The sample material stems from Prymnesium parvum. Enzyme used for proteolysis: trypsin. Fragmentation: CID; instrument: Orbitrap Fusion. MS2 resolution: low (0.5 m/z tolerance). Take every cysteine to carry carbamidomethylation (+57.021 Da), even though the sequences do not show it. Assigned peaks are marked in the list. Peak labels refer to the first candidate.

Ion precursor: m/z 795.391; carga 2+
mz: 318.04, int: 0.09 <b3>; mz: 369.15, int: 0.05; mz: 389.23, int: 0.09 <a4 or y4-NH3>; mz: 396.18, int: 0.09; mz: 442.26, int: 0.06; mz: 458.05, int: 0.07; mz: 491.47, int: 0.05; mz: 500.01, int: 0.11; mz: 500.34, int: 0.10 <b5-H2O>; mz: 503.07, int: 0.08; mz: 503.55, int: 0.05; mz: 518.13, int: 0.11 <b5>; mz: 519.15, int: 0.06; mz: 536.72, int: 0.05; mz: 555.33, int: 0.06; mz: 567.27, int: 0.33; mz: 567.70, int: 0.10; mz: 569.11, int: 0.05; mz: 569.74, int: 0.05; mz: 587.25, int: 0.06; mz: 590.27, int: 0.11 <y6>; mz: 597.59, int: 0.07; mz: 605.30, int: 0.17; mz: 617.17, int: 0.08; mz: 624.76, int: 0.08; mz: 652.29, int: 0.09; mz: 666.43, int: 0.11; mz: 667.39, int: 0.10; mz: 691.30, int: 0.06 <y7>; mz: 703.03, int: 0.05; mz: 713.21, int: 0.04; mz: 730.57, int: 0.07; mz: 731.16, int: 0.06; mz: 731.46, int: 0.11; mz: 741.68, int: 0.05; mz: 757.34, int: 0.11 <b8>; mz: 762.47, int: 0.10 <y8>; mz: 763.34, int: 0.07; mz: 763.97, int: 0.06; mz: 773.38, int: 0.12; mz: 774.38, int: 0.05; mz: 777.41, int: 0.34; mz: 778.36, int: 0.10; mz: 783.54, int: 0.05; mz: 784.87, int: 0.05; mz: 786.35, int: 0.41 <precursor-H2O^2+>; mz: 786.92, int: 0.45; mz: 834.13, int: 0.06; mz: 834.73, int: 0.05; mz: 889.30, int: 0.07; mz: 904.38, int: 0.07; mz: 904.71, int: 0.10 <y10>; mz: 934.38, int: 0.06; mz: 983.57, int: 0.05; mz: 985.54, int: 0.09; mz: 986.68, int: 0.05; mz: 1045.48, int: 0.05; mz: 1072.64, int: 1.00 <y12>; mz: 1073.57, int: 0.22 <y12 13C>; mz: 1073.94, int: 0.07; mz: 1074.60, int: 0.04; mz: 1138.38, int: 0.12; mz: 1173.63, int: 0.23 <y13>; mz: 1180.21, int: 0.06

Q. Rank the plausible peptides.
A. MADVTPAAAATSPSATK, probability 0.99

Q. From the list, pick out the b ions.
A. b3, b5 and b8.

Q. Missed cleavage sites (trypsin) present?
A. Count: 0.